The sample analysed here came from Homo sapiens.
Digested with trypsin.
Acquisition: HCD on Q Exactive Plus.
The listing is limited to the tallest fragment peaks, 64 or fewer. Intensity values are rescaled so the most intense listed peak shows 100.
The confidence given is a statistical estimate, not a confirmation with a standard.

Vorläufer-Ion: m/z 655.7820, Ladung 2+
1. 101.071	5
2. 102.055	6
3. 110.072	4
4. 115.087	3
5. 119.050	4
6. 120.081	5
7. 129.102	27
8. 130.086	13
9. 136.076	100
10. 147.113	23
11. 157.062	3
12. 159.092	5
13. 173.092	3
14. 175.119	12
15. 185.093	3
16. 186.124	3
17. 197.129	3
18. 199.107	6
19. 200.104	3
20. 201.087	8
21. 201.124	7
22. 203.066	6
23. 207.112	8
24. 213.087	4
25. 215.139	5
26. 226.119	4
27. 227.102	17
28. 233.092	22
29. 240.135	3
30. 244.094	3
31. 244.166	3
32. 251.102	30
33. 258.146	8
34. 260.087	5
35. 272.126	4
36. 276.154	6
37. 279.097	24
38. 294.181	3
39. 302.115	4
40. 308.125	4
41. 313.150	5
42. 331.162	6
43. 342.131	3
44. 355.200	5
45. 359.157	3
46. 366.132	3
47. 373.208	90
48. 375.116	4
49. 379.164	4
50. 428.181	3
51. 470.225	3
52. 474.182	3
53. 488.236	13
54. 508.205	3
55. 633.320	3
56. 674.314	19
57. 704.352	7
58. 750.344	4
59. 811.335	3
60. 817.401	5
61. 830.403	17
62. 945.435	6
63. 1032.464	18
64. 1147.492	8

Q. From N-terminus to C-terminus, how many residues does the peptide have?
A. The peptide is 11 residues long.

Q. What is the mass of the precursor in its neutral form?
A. 1309.549 Da, the result of (m/z minus 1.00728) times 2.

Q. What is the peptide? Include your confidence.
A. YDSDGVWDPEK
ID confidence: 99%
Next best: none

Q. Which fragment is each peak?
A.
E immonium 102.06
y1-H2O 129.10
y1-NH3 130.09
Y immonium 136.08
y1 147.11
W immonium 159.09
int DP-CO 185.09
int PE-CO 199.11
int DS 203.07
int DP 213.09
int PE 227.10
a2 251.10
y2-H2O 258.15
int SDG 260.09
int DGV 272.13
y2 276.15
b2 279.10
int WD 302.12
int DPE 342.13
y3-H2O 355.20
int SDGV 359.16
b3 366.13
y3 373.21
int DSDG 375.12
y4-H2O 470.23
y4 488.24
y5 674.31
y7 830.40
y8 945.44
y9 1032.46
y10 1147.49

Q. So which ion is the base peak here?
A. The ion observed at m/z 136.076 is Y immonium. It represents the immonium ion of tyrosine.